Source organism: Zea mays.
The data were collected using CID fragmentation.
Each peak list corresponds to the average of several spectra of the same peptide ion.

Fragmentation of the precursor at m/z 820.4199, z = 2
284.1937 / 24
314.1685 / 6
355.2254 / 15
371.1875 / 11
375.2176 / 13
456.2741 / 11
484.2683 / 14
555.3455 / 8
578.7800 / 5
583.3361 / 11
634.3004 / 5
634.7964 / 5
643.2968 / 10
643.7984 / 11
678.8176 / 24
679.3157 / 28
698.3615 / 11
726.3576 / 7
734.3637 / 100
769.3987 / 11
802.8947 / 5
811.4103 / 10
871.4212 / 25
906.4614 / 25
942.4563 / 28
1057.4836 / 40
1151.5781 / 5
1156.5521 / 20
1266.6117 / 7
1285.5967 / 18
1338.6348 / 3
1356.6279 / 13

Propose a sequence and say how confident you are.
GILAEVDAHPFDIDK
Estimated probability: 99%

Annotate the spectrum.
* 375.2176 = y3
* 734.3637 = y6
* 871.4212 = y7
* 942.4563 = y8
* 1057.4836 = y9
* 1156.5521 = y10
* 578.7800 = y10 2+
* 1285.5967 = y11
* 643.2968 = y11 2+
* 1356.6279 = y12
* 678.8176 = y12 2+
* 284.1937 = b3
* 355.2254 = b4
* 484.2683 = b5
* 583.3361 = b6
* 698.3615 = b7
* 769.3987 = b8
* 906.4614 = b9
* 634.3004 = y11-H2O 2+
* 1338.6348 = y12-H2O
* 726.3576 = y13-H2O 2+
* 456.2741 = a5
* 555.3455 = a6
* 811.4103 = precursor-H2O 2+
* 314.1685 = int. LAE
* 634.7964 = y11-H2O 2+ iso1
* 643.7984 = y11 2+ iso1
* 679.3157 = y12 2+ iso1

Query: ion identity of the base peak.
m/z 734.3637 represents y6, namely the last 6 residues (PFDIDK), charge 1+.

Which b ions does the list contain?
b3, b4, b5, b6, b7, b8 and b9.

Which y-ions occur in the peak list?
y3, y6, y7, y8, y9, y10, y11 and y12.